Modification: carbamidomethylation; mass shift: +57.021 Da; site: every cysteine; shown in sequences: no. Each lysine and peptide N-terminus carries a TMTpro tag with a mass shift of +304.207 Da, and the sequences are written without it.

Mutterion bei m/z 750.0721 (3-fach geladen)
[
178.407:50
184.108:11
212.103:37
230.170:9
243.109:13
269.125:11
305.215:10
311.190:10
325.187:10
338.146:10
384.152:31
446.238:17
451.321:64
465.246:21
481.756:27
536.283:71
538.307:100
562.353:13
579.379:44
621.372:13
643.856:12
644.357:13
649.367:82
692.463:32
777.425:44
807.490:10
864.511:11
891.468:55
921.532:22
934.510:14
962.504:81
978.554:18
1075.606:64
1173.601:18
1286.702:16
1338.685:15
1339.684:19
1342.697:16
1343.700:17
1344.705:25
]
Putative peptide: CAIQNAPNPGGGDLQK [secure]
Modified residues: only the fixed ones
Elemental formula: C83[13C]14H160N24[15N]4O30S
Error: +0.8 ppm
Matched intensity: 81%
Source protein: Iron-responsive element-binding protein 2 (IREB2, P48200)
Residues: 137-152
Organism: Homo sapiens
Precursor neutral mass: 2247.194 Da
Stretches of unproven order: P7-N8
Peaks accounted for: 451.321 -> y1 | 579.379 -> y2 | 692.463 -> y3 | 807.490 -> y4 | 864.511 -> y5 | 921.532 -> y6 | 978.554 -> y7 | 1075.606 -> y8 | 538.307 -> y8++ | 1286.702 -> y10 | 643.856 -> y10++ | 465.246 -> b1 | 536.283 -> b2 | 649.367 -> b3 | 777.425 -> b4 | 891.468 -> b5 | 962.504 -> b6 | 1173.601 -> b8 | 562.353 -> y2-NH3 | 621.372 -> a3 | 934.510 -> a6 | 184.108 -> int. PN-CO | 212.103 -> int. PN | 243.109 -> int. QN | 269.125 -> int. NPG | 384.152 -> int. PGGGD | 305.215 -> cleaved tag | 644.357 -> y10++ M+1

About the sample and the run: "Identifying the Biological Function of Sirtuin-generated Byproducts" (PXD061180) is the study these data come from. Sample origin: Homo sapiens. Sample conditions: strain: HCT116; material: cell lysate; extract: soluble fraction after 48-58 °C heat gradient; multiplexed treatments: water control, O-acetyl-ADP-ribose, ADP-ribose, nicotinamide, NAD, AMP (1 mM each). The proteins were cleaved with trypsin. These are HCD spectra acquired on Orbitrap Fusion Lumos.